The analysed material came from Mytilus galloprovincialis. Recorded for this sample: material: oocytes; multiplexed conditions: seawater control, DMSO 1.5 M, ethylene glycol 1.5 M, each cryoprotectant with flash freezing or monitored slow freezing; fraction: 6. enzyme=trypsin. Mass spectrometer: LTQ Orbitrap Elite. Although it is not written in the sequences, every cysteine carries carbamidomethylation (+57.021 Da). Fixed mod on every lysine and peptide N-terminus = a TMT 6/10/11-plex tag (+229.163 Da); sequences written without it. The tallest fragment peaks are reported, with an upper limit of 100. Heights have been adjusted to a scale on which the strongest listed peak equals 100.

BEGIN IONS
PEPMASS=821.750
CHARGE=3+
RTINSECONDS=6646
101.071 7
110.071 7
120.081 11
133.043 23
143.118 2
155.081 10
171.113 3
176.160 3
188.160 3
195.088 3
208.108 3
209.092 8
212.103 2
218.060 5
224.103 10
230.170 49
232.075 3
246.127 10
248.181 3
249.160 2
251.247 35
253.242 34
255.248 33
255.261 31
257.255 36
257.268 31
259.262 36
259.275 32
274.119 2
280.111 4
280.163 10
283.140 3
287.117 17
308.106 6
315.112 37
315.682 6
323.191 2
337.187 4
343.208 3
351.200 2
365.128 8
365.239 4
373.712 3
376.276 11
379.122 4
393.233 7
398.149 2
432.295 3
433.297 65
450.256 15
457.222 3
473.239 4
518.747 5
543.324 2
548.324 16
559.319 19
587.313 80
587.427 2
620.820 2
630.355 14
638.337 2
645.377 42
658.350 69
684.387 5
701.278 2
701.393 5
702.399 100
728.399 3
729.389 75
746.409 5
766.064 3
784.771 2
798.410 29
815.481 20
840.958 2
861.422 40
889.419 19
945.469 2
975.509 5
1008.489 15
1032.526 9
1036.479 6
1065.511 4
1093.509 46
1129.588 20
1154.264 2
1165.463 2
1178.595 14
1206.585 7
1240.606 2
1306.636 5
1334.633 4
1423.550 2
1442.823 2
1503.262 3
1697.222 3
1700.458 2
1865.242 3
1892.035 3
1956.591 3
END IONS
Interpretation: YGHAACFGLQPGCIGPDGK (confidence 99%)
Chemical formula: C103[13C]8H169N27[15N]2O30S2
Calculated monoisotopic mass: 2462.2241 Da
Explained intensity: 67%
Bonds covered: 18 of 18
Protein match: Patched 1 (MGAL_10B005736, A0A8B6DY98)
Measured neutral mass: 2462.228 Da
Fragment assignments:
ion	m/z
y5	702.399
b3	587.313
b5	729.389
b4	658.350
y2	433.297
whole tag	230.170
b8	1093.509
y4	645.377
a6	861.422
int PGC	315.112
Imm-C(cam)	133.043
y9	1129.588
y6	815.481
a3	559.319
b6	889.419
y3	548.324
b2	450.256
a7	1008.489
a9	1178.595
a4	630.355
Imm-F	120.081
y1	376.276
int CI-CO	246.127
int PG	155.081
y8	1032.526
int CFG	365.128
b1	393.233
b9	1206.585
Imm-Q	101.071
Imm-H	110.071
b7	1036.479
int CF	308.106
y7	975.509
y5-H2O	684.387
a5	701.393
b7²⁺	518.747
int GC	218.060
a8	1065.511
a1	365.239
int CF-CO	280.111
int QPG	283.140
int GH	195.088
int GL	171.113
int AC	232.075
y4²⁺	323.191
int GL-CO	143.118
int CI	274.119